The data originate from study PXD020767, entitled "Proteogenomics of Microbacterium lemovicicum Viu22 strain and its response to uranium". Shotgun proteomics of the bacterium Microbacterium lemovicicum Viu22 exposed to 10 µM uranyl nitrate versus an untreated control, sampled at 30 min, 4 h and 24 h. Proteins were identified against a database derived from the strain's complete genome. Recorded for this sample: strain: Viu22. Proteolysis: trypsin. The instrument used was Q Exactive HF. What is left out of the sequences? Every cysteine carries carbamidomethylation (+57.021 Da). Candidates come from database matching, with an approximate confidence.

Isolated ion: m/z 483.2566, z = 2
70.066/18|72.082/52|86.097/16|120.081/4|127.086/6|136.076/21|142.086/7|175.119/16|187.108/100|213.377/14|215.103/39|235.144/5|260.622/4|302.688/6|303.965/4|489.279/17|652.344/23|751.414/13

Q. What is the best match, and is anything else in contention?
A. DVVYSLNR
Confidence: very strong, 99%

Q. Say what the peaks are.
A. a2 (187.11) | immonium V (72.08) | b2 (215.10) | y5 (652.34) | immonium Y (136.08) | y4 (489.28) | immonium L/I (86.10) | y1 (175.12) | y6 (751.41)

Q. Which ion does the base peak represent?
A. The peak at m/z 187.108 is the ion a2, which here means the first 2 residues (DV), charge 1+, minus CO.

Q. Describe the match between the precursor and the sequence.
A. The mass error is +0.9 ppm, as the calculated m/z is 483.2562.